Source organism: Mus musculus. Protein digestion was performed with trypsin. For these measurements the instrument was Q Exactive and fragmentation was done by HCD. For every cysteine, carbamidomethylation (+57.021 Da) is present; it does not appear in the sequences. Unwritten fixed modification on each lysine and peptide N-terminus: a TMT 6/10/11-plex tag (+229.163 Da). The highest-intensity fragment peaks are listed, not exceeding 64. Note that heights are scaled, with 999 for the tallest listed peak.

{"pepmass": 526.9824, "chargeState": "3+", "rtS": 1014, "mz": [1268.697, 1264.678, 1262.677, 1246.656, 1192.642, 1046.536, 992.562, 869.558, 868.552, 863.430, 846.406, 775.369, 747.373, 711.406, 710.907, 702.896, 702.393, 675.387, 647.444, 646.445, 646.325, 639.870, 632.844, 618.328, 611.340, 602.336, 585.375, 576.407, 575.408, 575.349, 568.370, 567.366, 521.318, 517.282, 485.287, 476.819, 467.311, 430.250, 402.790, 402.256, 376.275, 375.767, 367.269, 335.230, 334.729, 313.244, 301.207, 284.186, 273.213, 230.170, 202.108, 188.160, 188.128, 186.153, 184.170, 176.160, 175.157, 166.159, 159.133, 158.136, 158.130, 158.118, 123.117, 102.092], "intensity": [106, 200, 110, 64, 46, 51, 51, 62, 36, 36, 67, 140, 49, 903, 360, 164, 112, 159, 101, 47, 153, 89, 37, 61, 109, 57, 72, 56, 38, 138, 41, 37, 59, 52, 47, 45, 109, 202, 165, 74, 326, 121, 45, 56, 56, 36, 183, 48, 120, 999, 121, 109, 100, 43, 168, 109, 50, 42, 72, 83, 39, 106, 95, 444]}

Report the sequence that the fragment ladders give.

The precursor, m/z 526.9824 with charge state 3+, has neutral mass 1577.925 Da.

From a start of one proton (1.007), the b ions read from the N-terminal end:
b1 301.207: +300.200 = A with the terminal +229.16
b2 430.250: +129.043 = E
b3 517.282: +87.032 = S
b4 646.325: +129.043 = E
b5 775.369: +129.044 = E
b6 846.406: +71.037 = A
MH+ minus water minus the last b ion: 714.52 = possibly K(+229.16) + K(+229.16)

The steps fix AESEEA{714.52}, where a mass stands for residues that they leave open.

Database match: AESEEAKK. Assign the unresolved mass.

Gap 714.52 -> K[TMT6plex]K[TMT6plex] (714.516)
Its calculated mass is 1577.923 Da, and the precursor gives 1577.925.

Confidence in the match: 99%
Interpreted peaks:
  230.170 cleaved tag
  273.213 a1
  301.207 b1
  367.269 y2 2+
  376.275 y1
  402.256 a2
  402.790 y3 2+
  430.250 b2
  467.311 y4 2+
  517.282 b3
  575.349 y6 2+
  602.336 b7 2+
  618.328 a4
  639.870 y7 2+
  646.325 b4
  747.373 a5
  775.369 b5
  846.406 b6